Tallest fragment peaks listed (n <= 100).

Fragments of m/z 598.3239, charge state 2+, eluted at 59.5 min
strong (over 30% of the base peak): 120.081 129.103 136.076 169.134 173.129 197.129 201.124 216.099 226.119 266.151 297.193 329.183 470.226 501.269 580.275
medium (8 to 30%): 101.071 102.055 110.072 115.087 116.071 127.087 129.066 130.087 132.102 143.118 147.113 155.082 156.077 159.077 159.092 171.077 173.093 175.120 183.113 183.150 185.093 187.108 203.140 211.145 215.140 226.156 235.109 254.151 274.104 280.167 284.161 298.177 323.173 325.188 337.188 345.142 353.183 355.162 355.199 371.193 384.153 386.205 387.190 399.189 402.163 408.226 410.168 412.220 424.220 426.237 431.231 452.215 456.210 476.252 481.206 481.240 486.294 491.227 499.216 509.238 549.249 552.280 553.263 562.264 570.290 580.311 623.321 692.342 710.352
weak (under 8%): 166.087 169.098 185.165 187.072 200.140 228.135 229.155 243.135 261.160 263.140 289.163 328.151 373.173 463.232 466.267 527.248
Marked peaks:
m/z 203.140: y2
m/z 486.294: y5
m/z 216.099: b2
m/z 329.183: b3
m/z 476.252: b4
m/z 623.321: b5
m/z 710.352: b6
m/z 692.342: b6-H2O
m/z 120.081: Imm-F
Top hit: TNIFFSPVSIA
P(correct): 75%
Other candidates: none close

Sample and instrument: The sample: organism: Panthera tigris; material: bone; setting: modern museum specimen; extract: ammonium bicarbonate extraction, trypsin digestion. The protease used was trypsin. The instrument in this experiment was Orbitrap Exploris 480; ions were fragmented by HCD.